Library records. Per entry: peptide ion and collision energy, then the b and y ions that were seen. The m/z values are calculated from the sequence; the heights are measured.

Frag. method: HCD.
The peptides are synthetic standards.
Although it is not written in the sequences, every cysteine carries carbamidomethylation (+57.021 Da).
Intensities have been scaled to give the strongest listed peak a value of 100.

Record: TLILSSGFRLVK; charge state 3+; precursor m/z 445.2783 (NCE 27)
147.113: 10 "y1"
215.139: 45 "b2"
246.181: 2 "y2"
328.223: 5 "b3"
359.265: 1 "y3"
360.232: 1 "y6++"
403.748: 7 "y7++"
441.307: 1 "b4"
447.264: 38 "y8++"
503.806: 67 "y9++"
515.366: 1 "y4"
560.348: 100 "y10++"
616.890: 8 "y11++"
662.435: 2 "y5"
719.456: 10 "y6"
806.488: 14 "y7"
893.520: 55 "y8"
1006.604: 9 "y9"

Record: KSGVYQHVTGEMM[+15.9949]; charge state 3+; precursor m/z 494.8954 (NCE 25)
166.053: 81 "y1"
216.134: 2 "b2"
297.094: 16 "y2"
372.224: 2 "b4"
400.706: 6 "b7++"
450.240: 7 "b8++"
500.764: 8 "b9++"
529.275: 8 "b10++"
593.796: 100 "b11++"
659.316: 40 "b12++"
663.346: 3 "b6"
800.405: 4 "b7"
899.473: 4 "b8"
1186.585: 2 "b11"

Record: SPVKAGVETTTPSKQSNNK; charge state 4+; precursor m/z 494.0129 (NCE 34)
131.081: 11 "y2++"
147.113: 32 "y1"
185.092: 61 "b2"
240.133: 10 "y6+++"
261.156: 12 "y2"
284.160: 9 "b3"
295.648: 3 "y5++"
359.696: 7 "y6++"
375.199: 7 "y3"
384.716: 3 "b8++"
403.212: 9 "y7++"
412.255: 4 "b4"
451.738: 100 "y8++"
462.231: 26 "y4"
483.293: 4 "b5"
485.764: 5 "b10++"
502.262: 23 "y9++"
540.314: 16 "b6"
552.786: 11 "y10++"
590.289: 24 "y5"
603.310: 24 "y11++"
639.382: 15 "b7"
667.831: 12 "y12++"
718.384: 11 "y6"
768.425: 10 "b8"
781.394: 8 "y15++"
805.416: 18 "y7"
845.442: 3 "y16++"
902.469: 50 "y8"
1003.517: 7 "y9"
1104.564: 3 "y10"

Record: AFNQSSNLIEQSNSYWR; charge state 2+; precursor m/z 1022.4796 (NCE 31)
175.119: 40 "y1"
219.113: 15 "b2"
333.156: 15 "b3"
361.198: 16 "y2"
524.262: 13 "y3"
611.294: 11 "y4"
725.337: 12 "y5"
812.369: 49 "y6"
940.427: 40 "y7"
1069.470: 100 "y8"
1182.554: 54 "y9"
1295.638: 24 "y10"
1409.681: 27 "y11"
1496.713: 35 "y12"
1583.745: 38 "y13"

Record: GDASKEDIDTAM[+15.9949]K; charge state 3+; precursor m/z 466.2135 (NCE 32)
147.113: 21 "y1"
173.056: 73 "b2"
233.620: 5 "y4++"
244.093: 12 "b3"
291.134: 2 "y5++"
294.148: 50 "y2"
331.125: 6 "b4"
352.148: 2 "b7++"
365.185: 49 "y3"
459.220: 3 "b5"
466.233: 100 "y4"
533.758: 22 "y9++"
552.246: 4 "b11++"
577.274: 35 "y10++"
581.260: 95 "y5"
588.262: 9 "b6"
612.792: 36 "y11++"
670.306: 4 "y12++"
694.344: 13 "y6"
703.289: 92 "b7"
809.371: 22 "y7"
816.373: 6 "b8"
931.400: 6 "b9"
938.414: 33 "y8"
1066.509: 3 "y9"

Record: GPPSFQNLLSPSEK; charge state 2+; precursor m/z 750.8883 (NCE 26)
147.113: 22 "y1"
155.081: 81 "b2"
252.134: 12 "b3"
276.155: 4 "y2"
339.166: 15 "b4"
363.187: 7 "y3"
460.240: 86 "y4"
486.235: 14 "b5"
547.272: 74 "y5"
614.293: 17 "b6"
660.356: 25 "y6"
673.851: 37 "y12++"
722.378: 42 "y13++"
773.440: 18 "y7"
841.420: 14 "b8"
887.483: 33 "y8"
954.504: 28 "b9"
1015.542: 32 "y9"
1041.536: 19 "b10"
1162.610: 18 "y10"
1249.642: 22 "y11"
1346.695: 100 "y12"

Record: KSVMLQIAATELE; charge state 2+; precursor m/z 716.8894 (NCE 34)
148.060: 73 "y1"
216.134: 2 "b2"
261.145: 100 "y2"
315.203: 4 "b3"
344.197: 11 "b6++"
390.187: 4 "y3"
400.739: 14 "b7++"
436.257: 25 "b8++"
446.243: 10 "b4"
471.776: 8 "b9++"
491.235: 5 "y4"
522.299: 10 "b10++"
559.327: 18 "b5"
562.272: 2 "y5"
586.821: 2 "b11++"
633.309: 3 "y6"
643.363: 2 "b12++"
687.386: 26 "b6"
746.393: 1 "y7"
800.470: 39 "b7"
871.507: 25 "b8"
942.544: 29 "b9"
1043.592: 12 "b10"
1172.634: 41 "b11"
1285.718: 3 "b12"